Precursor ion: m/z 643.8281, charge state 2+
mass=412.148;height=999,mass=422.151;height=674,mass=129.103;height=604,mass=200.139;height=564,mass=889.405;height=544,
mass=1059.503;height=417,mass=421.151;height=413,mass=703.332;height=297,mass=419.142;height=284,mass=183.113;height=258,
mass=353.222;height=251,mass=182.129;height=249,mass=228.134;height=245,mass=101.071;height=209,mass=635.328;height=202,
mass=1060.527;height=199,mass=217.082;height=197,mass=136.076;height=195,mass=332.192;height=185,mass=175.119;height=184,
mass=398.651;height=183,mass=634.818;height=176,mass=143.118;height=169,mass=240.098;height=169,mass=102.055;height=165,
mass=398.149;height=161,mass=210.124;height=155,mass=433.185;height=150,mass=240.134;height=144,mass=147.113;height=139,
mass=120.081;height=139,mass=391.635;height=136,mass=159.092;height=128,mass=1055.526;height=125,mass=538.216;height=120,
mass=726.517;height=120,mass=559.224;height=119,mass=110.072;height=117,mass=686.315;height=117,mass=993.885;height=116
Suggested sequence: QVGIWNQEGQK - high, 99%
Modified residues: none; Elemental formula: C56H87N17O18; Mass error: +0.1 ppm; Explained intensity: 39%; Bonds covered: 5 of 10; Residues the ladder does not order: Q1-V2, G3-I4, N6-E8, G9-Q10
Interpreted peaks:
mz,ion
147.11,y1
332.19,y3
703.33,y6
889.41,y7
1059.50,y9
228.13,b2
129.10,y1-H2O
686.32,y6-NH3
210.12,b2-H2O
101.07,a1
200.14,a2
634.82,prec-H2O++
102.06,immonium E
159.09,immonium W

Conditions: Proteins were digested with trypsin. Instrument: Q Exactive HF, HCD.